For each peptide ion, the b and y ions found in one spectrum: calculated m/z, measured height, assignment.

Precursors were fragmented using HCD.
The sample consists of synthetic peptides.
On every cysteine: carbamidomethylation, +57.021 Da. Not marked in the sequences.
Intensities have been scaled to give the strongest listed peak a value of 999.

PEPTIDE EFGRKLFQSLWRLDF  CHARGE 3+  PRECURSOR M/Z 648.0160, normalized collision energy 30
```
- mass:166.086 | intensity:318 | annotation:y1
- mass:277.118 | intensity:75 | annotation:b2
- mass:281.113 | intensity:124 | annotation:y2
- mass:366.214 | intensity:100 | annotation:b6^2
- mass:394.197 | intensity:19 | annotation:y3
- mass:439.748 | intensity:121 | annotation:b7^2
- mass:490.241 | intensity:33 | annotation:b4
- mass:503.777 | intensity:89 | annotation:b8^2
- mass:532.780 | intensity:24 | annotation:y8^2
- mass:547.293 | intensity:80 | annotation:b9^2
- mass:550.298 | intensity:239 | annotation:y4
- mass:603.835 | intensity:85 | annotation:b10^2
- mass:618.336 | intensity:96 | annotation:b5
- mass:696.875 | intensity:26 | annotation:b11^2
- mass:731.420 | intensity:148 | annotation:b6
- mass:736.378 | intensity:999 | annotation:y5
- mass:774.925 | intensity:61 | annotation:b12^2
- mass:831.467 | intensity:34 | annotation:b13^2
- mass:833.465 | intensity:400 | annotation:y13^2
- mass:849.462 | intensity:394 | annotation:y6
- mass:878.488 | intensity:118 | annotation:b7
- mass:888.981 | intensity:165 | annotation:b14^2
- mass:906.999 | intensity:93 | annotation:y14^2
- mass:936.494 | intensity:943 | annotation:y7
- mass:1006.547 | intensity:32 | annotation:b8
- mass:1064.552 | intensity:220 | annotation:y8
- mass:1211.621 | intensity:70 | annotation:y9
```

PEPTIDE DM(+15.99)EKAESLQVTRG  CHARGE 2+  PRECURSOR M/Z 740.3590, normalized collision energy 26
```
- mass:232.140 | intensity:83 | annotation:y2
- mass:263.070 | intensity:378 | annotation:b2
- mass:333.188 | intensity:215 | annotation:y3
- mass:392.112 | intensity:342 | annotation:b3
- mass:432.257 | intensity:216 | annotation:y4
- mass:520.207 | intensity:125 | annotation:b4
- mass:544.807 | intensity:375 | annotation:y10^2
- mass:560.315 | intensity:238 | annotation:y5
- mass:591.244 | intensity:225 | annotation:b5
- mass:609.328 | intensity:342 | annotation:y11^2
- mass:673.399 | intensity:159 | annotation:y6
- mass:682.846 | intensity:787 | annotation:y12^2
- mass:702.843 | intensity:169 | annotation:b12^2
- mass:720.287 | intensity:197 | annotation:b6
- mass:760.431 | intensity:520 | annotation:y7
- mass:807.319 | intensity:58 | annotation:b7
- mass:889.474 | intensity:592 | annotation:y8
- mass:920.403 | intensity:38 | annotation:b8
- mass:960.511 | intensity:999 | annotation:y9
- mass:1048.462 | intensity:35 | annotation:b9
- mass:1088.606 | intensity:206 | annotation:y10
- mass:1147.530 | intensity:51 | annotation:b10
- mass:1217.648 | intensity:122 | annotation:y11
```

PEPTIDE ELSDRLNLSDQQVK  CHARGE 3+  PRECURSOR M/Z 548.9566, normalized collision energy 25
```
- mass:147.113 | intensity:66 | annotation:y1
- mass:243.134 | intensity:73 | annotation:b2
- mass:246.181 | intensity:27 | annotation:y2
- mass:251.653 | intensity:5 | annotation:y4^2
- mass:301.151 | intensity:4 | annotation:b5^2
- mass:309.166 | intensity:24 | annotation:y5^2
- mass:352.682 | intensity:55 | annotation:y6^2
- mass:374.240 | intensity:32 | annotation:y3
- mass:409.224 | intensity:54 | annotation:y7^2
- mass:414.714 | intensity:12 | annotation:b7^2
- mass:466.246 | intensity:8 | annotation:y8^2
- mass:471.256 | intensity:7 | annotation:b8^2
- mass:502.298 | intensity:102 | annotation:y4
- mass:522.788 | intensity:4 | annotation:y9^2
- mass:600.838 | intensity:51 | annotation:y10^2
- mass:601.294 | intensity:8 | annotation:b5
- mass:617.325 | intensity:404 | annotation:y5
- mass:658.352 | intensity:116 | annotation:y11^2
- mass:701.868 | intensity:999 | annotation:y12^2
- mass:704.357 | intensity:656 | annotation:y6
- mass:714.378 | intensity:4 | annotation:b6
- mass:758.410 | intensity:64 | annotation:y13^2
- mass:817.441 | intensity:145 | annotation:y7
- mass:828.421 | intensity:33 | annotation:b7
- mass:931.484 | intensity:39 | annotation:y8
- mass:941.505 | intensity:8 | annotation:b8
- mass:1028.537 | intensity:6 | annotation:b9
- mass:1044.568 | intensity:4 | annotation:y9
```

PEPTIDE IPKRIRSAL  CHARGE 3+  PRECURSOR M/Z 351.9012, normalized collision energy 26
```
- mass:132.102 | intensity:3 | annotation:y1
- mass:203.139 | intensity:1 | annotation:y2
- mass:211.144 | intensity:2 | annotation:b2
- mass:358.232 | intensity:3 | annotation:y6^2
- mass:422.280 | intensity:42 | annotation:y7^2
- mass:426.282 | intensity:1 | annotation:b7^2
- mass:446.272 | intensity:1 | annotation:y4
- mass:461.801 | intensity:10 | annotation:b8^2
- mass:470.806 | intensity:999 | annotation:y8^2
- mass:559.356 | intensity:4 | annotation:y5
- mass:715.457 | intensity:1 | annotation:y6
```

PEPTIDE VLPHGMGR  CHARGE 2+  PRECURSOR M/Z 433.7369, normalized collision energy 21
```
- mass:175.119 | intensity:1 | annotation:y1
- mass:213.160 | intensity:78 | annotation:b2
- mass:232.140 | intensity:1 | annotation:y2
- mass:279.134 | intensity:58 | annotation:y5^2
- mass:310.213 | intensity:1 | annotation:b3
- mass:327.661 | intensity:999 | annotation:y6^2
- mass:363.181 | intensity:4 | annotation:y3
- mass:384.203 | intensity:55 | annotation:y7^2
- mass:420.202 | intensity:58 | annotation:y4
- mass:447.271 | intensity:7 | annotation:b4
- mass:557.261 | intensity:33 | annotation:y5
- mass:654.314 | intensity:299 | annotation:y6
```

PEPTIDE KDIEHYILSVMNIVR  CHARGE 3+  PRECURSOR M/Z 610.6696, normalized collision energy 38
```
- mass:175.119 | intensity:291 | annotation:y1
- mass:244.129 | intensity:45 | annotation:b2
- mass:274.187 | intensity:85 | annotation:y2
- mass:312.161 | intensity:237 | annotation:b5^2
- mass:357.213 | intensity:42 | annotation:b3
- mass:387.271 | intensity:76 | annotation:y3
- mass:393.693 | intensity:256 | annotation:b6^2
- mass:450.235 | intensity:114 | annotation:b7^2
- mass:486.256 | intensity:106 | annotation:b4
- mass:501.314 | intensity:350 | annotation:y4
- mass:506.777 | intensity:39 | annotation:b8^2
- mass:550.293 | intensity:24 | annotation:b9^2
- mass:623.315 | intensity:942 | annotation:b5
- mass:632.355 | intensity:671 | annotation:y5
- mass:731.423 | intensity:317 | annotation:y6
- mass:786.378 | intensity:433 | annotation:b6
- mass:818.455 | intensity:999 | annotation:y7
- mass:899.462 | intensity:159 | annotation:b7
- mass:931.539 | intensity:770 | annotation:y8
- mass:1012.546 | intensity:40 | annotation:b8
- mass:1044.623 | intensity:254 | annotation:y9
- mass:1099.578 | intensity:35 | annotation:b9
- mass:1207.687 | intensity:89 | annotation:y10
- mass:1344.746 | intensity:16 | annotation:y11
```

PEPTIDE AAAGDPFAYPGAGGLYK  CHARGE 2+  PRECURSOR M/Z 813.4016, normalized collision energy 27
```
- mass:136.074 | intensity:65 | annotation:imm. Y
- mass:143.081 | intensity:132 | annotation:b2
- mass:147.113 | intensity:81 | annotation:y1
- mass:214.119 | intensity:106 | annotation:b3
- mass:271.140 | intensity:63 | annotation:b4
- mass:310.176 | intensity:55 | annotation:y2
- mass:386.167 | intensity:328 | annotation:b5
- mass:537.303 | intensity:59 | annotation:y5
- mass:620.822 | intensity:425 | annotation:y12^2
- mass:630.288 | intensity:131 | annotation:b7
- mass:665.362 | intensity:50 | annotation:y7
- mass:701.325 | intensity:135 | annotation:b8
- mass:762.414 | intensity:999 | annotation:y8
- mass:864.389 | intensity:164 | annotation:b9
- mass:925.478 | intensity:405 | annotation:y9
- mass:996.515 | intensity:321 | annotation:y10
- mass:1143.583 | intensity:107 | annotation:y11
- mass:1240.636 | intensity:719 | annotation:y12
- mass:1355.663 | intensity:48 | annotation:y13
```

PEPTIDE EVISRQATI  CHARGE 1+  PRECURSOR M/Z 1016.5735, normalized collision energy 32
```
- mass:229.118 | intensity:279 | annotation:b2
- mass:342.202 | intensity:168 | annotation:b3
- mass:429.234 | intensity:104 | annotation:b4
- mass:432.245 | intensity:145 | annotation:y4
- mass:585.336 | intensity:999 | annotation:b5
- mass:588.346 | intensity:137 | annotation:y5
- mass:675.378 | intensity:109 | annotation:y6
- mass:713.394 | intensity:140 | annotation:b6
- mass:784.431 | intensity:186 | annotation:b7
- mass:788.462 | intensity:102 | annotation:y7
- mass:885.479 | intensity:447 | annotation:b8
- mass:887.531 | intensity:506 | annotation:y8
```

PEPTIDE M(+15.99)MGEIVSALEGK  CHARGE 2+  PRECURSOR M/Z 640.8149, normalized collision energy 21
```
- mass:147.113 | intensity:147 | annotation:y1
- mass:204.134 | intensity:457 | annotation:y2
- mass:279.083 | intensity:672 | annotation:b2
- mass:333.177 | intensity:165 | annotation:y3
- mass:336.105 | intensity:147 | annotation:b3
- mass:446.261 | intensity:120 | annotation:y4
- mass:465.147 | intensity:445 | annotation:b4
- mass:517.298 | intensity:83 | annotation:y5
- mass:567.297 | intensity:64 | annotation:y11^2
- mass:578.231 | intensity:367 | annotation:b5
- mass:604.330 | intensity:534 | annotation:y6
- mass:677.300 | intensity:284 | annotation:b6
- mass:703.398 | intensity:698 | annotation:y7
- mass:764.332 | intensity:40 | annotation:b7
- mass:816.483 | intensity:475 | annotation:y8
- mass:835.369 | intensity:37 | annotation:b8
- mass:945.525 | intensity:247 | annotation:y9
- mass:948.453 | intensity:88 | annotation:b9
- mass:1002.547 | intensity:999 | annotation:y10
- mass:1077.495 | intensity:104 | annotation:b10
- mass:1133.587 | intensity:128 | annotation:y11
```

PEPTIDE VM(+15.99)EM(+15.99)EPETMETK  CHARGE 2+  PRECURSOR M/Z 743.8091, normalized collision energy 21
```
- mass:147.113 | intensity:66 | annotation:y1
- mass:247.111 | intensity:907 | annotation:b2
- mass:248.160 | intensity:207 | annotation:y2
- mass:376.154 | intensity:352 | annotation:b3
- mass:377.203 | intensity:148 | annotation:y3
- mass:508.244 | intensity:87 | annotation:y4
- mass:523.189 | intensity:174 | annotation:b4
- mass:609.291 | intensity:99 | annotation:y5
- mass:620.757 | intensity:105 | annotation:y10^2
- mass:652.232 | intensity:420 | annotation:b5
- mass:694.275 | intensity:595 | annotation:y11^2
- mass:835.387 | intensity:614 | annotation:y7
- mass:878.327 | intensity:100 | annotation:b7
- mass:964.429 | intensity:213 | annotation:y8
- mass:979.375 | intensity:61 | annotation:b8
- mass:1110.415 | intensity:81 | annotation:b9
- mass:1111.465 | intensity:355 | annotation:y9
- mass:1239.458 | intensity:78 | annotation:b10
- mass:1240.507 | intensity:999 | annotation:y10
- mass:1340.505 | intensity:27 | annotation:b11
```

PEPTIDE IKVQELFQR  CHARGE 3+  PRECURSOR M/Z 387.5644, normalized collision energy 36
```
- mass:175.119 | intensity:504 | annotation:y1
- mass:225.627 | intensity:22 | annotation:y3^2
- mass:242.186 | intensity:74 | annotation:b2
- mass:282.169 | intensity:4 | annotation:y4^2
- mass:303.178 | intensity:393 | annotation:y2
- mass:341.255 | intensity:53 | annotation:b3
- mass:356.224 | intensity:28 | annotation:b6^2
- mass:450.246 | intensity:999 | annotation:y3
- mass:469.313 | intensity:30 | annotation:b4
- mass:524.301 | intensity:9 | annotation:y8^2
- mass:563.330 | intensity:264 | annotation:y4
- mass:598.356 | intensity:35 | annotation:b5
- mass:692.373 | intensity:109 | annotation:y5
- mass:820.431 | intensity:134 | annotation:y6
- mass:919.500 | intensity:81 | annotation:y7
```